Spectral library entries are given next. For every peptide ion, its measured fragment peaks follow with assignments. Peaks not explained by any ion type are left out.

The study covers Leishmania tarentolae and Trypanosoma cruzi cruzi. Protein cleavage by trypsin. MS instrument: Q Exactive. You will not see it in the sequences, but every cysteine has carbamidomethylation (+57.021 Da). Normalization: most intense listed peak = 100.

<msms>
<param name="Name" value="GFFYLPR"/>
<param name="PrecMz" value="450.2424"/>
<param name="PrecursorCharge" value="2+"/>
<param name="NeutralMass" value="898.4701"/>
<mz>70.066 86.097 112.087 120.081 136.076 175.119 177.102 205.097 255.145 272.172 283.144 311.139 352.166 368.229 385.255 548.319 695.388</mz>
<intensity>4.4 2.0 1.0 100.0 7.1 7.2 54.9 10.7 12.9 12.2 12.7 3.9 2.1 2.1 18.8 29.0 21.4</intensity>
<ion>"P immonium" "L/I immonium" "R-NH3 immonium" "F immonium" "Y immonium" "y1" "a2" "b2" "y2-NH3" "y2" "internal FY-CO" "internal FY" "b3" "y3-NH3" "y3" "y4" "y5"</ion>
</msms>
Assignment confidence: confident

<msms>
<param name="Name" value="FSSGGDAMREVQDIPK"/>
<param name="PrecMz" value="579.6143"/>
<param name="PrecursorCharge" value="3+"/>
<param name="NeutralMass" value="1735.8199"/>
<mz>120.081 129.102 130.086 147.113 183.149 207.113 211.144 217.097 226.155 235.108 244.095 244.166 304.130 357.249 472.279 593.820 708.357 751.865 795.381</mz>
<intensity>100.0 11.7 2.8 9.1 39.3 29.3 41.5 5.2 9.9 10.4 2.5 53.8 1.7 7.2 1.1 1.4 2.1 4.4 3.9</intensity>
<ion>"F immonium" "y1-H2O" "y1-NH3" "y1" "internal IP-CO" "a2" "internal IP" "b2-H2O" "y2-H2O" "b2" "internal QD" "y2" "b3-H2O" "y3" "y4" "y10^2" "y13^2" "y14^2" "y15^2"</ion>
</msms>
Assignment confidence: confident

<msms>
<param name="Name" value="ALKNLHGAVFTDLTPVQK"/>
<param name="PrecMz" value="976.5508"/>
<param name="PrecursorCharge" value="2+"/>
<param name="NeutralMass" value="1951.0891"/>
<mz>197.128 228.134 257.160 258.144 275.170 325.186 365.189 409.255 427.265 454.268 471.292 523.327 540.348 572.337 634.339 677.406 685.426 706.878 707.381 734.437 741.411 800.453 805.460 884.486 884.990 901.490 904.535 967.548 968.046 1048.567 1147.648 1267.669 1275.688 1380.759 1412.757 1463.799 1464.812 1481.801 1482.810</mz>
<intensity>7.3 6.5 20.8 22.1 21.8 21.1 7.8 4.1 19.3 7.8 100.0 6.6 19.5 12.5 8.0 28.2 11.1 7.7 10.6 5.6 7.8 6.1 6.7 7.1 11.3 7.8 17.9 6.4 15.6 8.0 9.7 14.1 27.8 7.0 20.2 12.8 20.9 26.5 32.4</intensity>
<ion>"internal PV" "internal NL" "y2-H2O" "y2-NH3" "y2" "internal PVQ" "internal NLH" "b4-H2O" "b4" "y4-NH3" "y4" "b5-NH3" "b5" "y5" "b12^2" "b6" "y6" "y13^2" "y13^2+i" "b7" "b14^2" "y7" "b8" "y16^2" "y16^2+i" "y8" "b9" "precursor-H2O^2" "precursor-NH3^2" "y9" "y10" "b12" "y12" "b13" "y13" "b14-H2O" "b14-H2O+i" "b14" "b14+i"</ion>
</msms>
Assignment confidence: confident